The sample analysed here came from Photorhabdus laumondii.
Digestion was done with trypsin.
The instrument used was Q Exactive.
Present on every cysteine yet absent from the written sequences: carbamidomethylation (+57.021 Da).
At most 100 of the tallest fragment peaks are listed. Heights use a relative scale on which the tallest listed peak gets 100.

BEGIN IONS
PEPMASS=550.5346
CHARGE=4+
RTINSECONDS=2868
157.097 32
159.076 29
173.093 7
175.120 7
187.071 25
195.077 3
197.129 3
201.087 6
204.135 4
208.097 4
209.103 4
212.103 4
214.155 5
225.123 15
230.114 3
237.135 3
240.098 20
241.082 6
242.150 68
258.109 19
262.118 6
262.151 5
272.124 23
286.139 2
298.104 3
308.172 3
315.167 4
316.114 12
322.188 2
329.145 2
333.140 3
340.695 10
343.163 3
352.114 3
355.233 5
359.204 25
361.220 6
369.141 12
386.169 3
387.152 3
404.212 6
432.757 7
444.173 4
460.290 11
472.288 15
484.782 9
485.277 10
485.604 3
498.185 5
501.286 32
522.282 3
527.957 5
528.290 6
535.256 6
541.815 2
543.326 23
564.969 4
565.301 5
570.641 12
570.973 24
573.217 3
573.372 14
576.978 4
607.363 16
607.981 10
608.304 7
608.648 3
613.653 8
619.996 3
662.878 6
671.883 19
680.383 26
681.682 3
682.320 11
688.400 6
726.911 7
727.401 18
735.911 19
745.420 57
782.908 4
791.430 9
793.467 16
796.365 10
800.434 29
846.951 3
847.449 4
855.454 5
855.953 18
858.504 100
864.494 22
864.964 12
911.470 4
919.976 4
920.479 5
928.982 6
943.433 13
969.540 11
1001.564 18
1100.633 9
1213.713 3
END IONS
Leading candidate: GVDAEQEQEIVHALHALPSR
Chance of being right: 99%
Competing matches: none in contention
Mods: none | Formula: C94H151N29O32 | Calculated monoisotopic mass: 2198.1080 Da | Matched intensity: 41% | From protein: Glutamine--fructose-6-phosphate aminotransferase [isomerizing] (glmS, Q7NA97) | Position in protein: 425-444 | Species: Photorhabdus laumondii | Residues whose order the peaks leave open: G1-V2, E5-Q6
Ions assigned:
157.097 b2
175.120 y1
262.151 y2
272.124 b3
286.139 internal VDA
298.104 internal DAE-H2O
308.172 internal VHA
315.167 a4
316.114 internal DAE
322.188 internal HAL
329.145 internal AEQ
340.695 y6++
343.163 b4
359.204 y3
369.141 internal EQE-H2O
386.169 internal QEQ
387.152 internal EQE
432.757 y8++
444.173 internal DAEQ
472.288 y4
501.286 y9++
541.815 y10-H2O++
543.326 y5
607.363 y11++
662.878 y12-H2O++
671.883 y12++
680.383 y6
681.682 y18+++
726.911 y13-H2O++
727.401 y13-NH3++
735.911 y13++
791.430 y14-H2O++
793.467 y7
800.434 y14++
855.454 y15-H2O++
855.953 y15-NH3++
919.976 y16-H2O++
920.479 y16-NH3++
928.982 y16++
1001.564 y9
1100.633 y10
1213.713 y11